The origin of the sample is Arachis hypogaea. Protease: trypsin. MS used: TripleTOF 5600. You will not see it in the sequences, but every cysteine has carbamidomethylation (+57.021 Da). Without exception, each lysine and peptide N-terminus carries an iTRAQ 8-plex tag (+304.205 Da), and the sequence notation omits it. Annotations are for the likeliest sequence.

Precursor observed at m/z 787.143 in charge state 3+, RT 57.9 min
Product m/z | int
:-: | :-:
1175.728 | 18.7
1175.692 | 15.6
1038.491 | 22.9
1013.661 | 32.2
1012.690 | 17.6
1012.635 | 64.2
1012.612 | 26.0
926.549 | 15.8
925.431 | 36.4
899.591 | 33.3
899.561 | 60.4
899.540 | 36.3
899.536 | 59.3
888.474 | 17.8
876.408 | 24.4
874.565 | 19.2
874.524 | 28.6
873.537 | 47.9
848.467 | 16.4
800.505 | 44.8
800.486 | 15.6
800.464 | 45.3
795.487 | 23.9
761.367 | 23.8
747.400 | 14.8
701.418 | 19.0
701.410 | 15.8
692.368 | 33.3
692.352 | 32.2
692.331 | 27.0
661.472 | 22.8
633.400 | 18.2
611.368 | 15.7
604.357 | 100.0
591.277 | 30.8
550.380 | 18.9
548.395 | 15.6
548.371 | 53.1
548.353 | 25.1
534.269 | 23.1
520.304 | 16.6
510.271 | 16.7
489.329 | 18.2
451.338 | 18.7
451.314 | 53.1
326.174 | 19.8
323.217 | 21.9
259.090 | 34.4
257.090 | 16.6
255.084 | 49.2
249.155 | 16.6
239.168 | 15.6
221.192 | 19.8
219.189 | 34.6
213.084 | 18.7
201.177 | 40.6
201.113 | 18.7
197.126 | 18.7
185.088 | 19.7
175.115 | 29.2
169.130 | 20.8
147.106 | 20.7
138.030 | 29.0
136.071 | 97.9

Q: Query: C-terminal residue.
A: Lysine, symbol K.

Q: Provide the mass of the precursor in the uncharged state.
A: Computed: 2358.407 Da. Method: (m/z − 1.00728) × 3.

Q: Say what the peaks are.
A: y1 451.314; y2 548.371; y5 873.537; b2 489.329; b3 604.357; b4 701.410; b5 800.486; b6 899.561; b7 1012.635; b8 1175.692

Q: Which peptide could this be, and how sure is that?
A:
  ALDPVVLYVLVPDLPK, probability 0.99